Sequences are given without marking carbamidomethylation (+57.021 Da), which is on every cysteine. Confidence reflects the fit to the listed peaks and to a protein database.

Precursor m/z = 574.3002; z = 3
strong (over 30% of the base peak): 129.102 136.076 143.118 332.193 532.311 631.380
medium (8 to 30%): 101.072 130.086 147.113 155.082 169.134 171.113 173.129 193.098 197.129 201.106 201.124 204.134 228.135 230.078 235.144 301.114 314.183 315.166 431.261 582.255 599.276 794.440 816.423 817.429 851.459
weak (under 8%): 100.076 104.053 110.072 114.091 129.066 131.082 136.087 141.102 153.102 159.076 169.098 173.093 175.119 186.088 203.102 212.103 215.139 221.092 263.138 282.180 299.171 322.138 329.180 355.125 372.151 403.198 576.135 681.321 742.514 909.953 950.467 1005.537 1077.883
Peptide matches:
1) VANDAAGVATGYVTVQGK	firm
Molecular formula: C74H121N21O26
Theoretical neutral mass: 1719.8792 Da
Explained intensity: 78%
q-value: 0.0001
Measured neutral mass: 1719.879 Da
Order not fixed by the main ion series: V1-A2, N3-G7, V8-T10
Labelled peaks: y1 147.113, y2 204.134, y3 332.193, y4 431.261, y5 532.311, y6 631.380, y7 794.440, y8 851.459, b2 171.113, b7 599.276, y1-H2O 129.102, y1-NH3 130.086, y3-H2O 314.183, y3-NH3 315.166, y10-H2O 1005.537, b2-H2O 153.102, b7-NH3 582.255, b8-NH3 681.321, a2 143.118, internal AG 129.066, internal TG-CO 131.082, internal AT-H2O 155.082, internal TG 159.076, internal AT 173.093, internal VT-CO 173.129, internal AN 186.088, internal GY-CO 193.098, internal VT 201.124, internal GY 221.092, internal VQ 228.135, internal ND 230.078, internal YV-CO 235.144, internal YV 263.138, internal AAGV 299.171, internal AND 301.114, internal TGY 322.138, internal TVQ 329.180, internal ANDA 372.151, Imm-Q 101.072, Imm-Y 136.076

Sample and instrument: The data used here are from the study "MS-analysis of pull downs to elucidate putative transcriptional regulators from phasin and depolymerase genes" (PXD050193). Species: Cupriavidus necator H16. Protein cleavage by trypsin. Mass spectrometer: Q Exactive HF. Fragments with a clear isotope pattern were recalculated as singly charged ions.